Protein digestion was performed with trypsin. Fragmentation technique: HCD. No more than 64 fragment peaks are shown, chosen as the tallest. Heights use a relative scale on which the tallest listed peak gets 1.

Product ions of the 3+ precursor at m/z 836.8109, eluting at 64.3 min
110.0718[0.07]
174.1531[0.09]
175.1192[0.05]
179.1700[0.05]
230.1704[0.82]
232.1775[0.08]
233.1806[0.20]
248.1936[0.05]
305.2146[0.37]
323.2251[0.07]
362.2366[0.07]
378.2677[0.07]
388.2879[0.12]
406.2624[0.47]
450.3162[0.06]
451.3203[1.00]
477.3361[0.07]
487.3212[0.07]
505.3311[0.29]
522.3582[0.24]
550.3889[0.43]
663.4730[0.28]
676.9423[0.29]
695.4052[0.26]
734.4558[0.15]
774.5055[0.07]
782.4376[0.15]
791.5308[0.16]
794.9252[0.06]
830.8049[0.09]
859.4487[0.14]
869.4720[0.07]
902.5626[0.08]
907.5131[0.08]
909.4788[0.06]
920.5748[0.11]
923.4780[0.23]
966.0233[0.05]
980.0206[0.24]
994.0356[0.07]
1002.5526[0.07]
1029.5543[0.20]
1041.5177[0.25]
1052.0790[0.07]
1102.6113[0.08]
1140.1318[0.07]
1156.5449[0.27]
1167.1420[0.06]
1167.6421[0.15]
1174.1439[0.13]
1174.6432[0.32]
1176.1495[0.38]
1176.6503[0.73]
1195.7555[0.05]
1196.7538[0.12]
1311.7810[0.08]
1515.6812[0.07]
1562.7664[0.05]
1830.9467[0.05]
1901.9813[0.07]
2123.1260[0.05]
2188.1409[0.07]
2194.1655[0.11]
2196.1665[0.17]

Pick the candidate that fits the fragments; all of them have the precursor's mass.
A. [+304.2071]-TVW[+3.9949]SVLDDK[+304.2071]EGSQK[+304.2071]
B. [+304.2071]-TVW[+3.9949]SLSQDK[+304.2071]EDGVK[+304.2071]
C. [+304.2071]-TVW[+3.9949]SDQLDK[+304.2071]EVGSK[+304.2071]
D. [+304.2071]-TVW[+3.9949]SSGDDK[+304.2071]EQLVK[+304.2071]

Choice D, [+304.2071]-TVW[+3.9949]SSGDDK[+304.2071]EQLVK[+304.2071].

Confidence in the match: 90%
Annotation:
305.21: cleaved tag
378.27: a1
406.26: b1
451.32: y1
477.34: a2
487.32: b2-H2O
505.33: b2
550.39: y2
663.47: y3
676.94: y6 2+
695.41: b3
734.46: y7 2+
774.51: y4-NH3
782.44: b4
791.53: y4
794.93: b9 2+
830.80: precursor-H2O 3+
859.45: b10 2+
869.47: b5
902.56: y5-H2O
907.51: y11 2+
920.57: y5
923.48: b11 2+
980.02: b12 2+
994.04: y12-NH3 2+
1002.55: y12 2+
1029.55: b13 2+
1041.52: b7
1052.08: y13 2+
1156.54: b8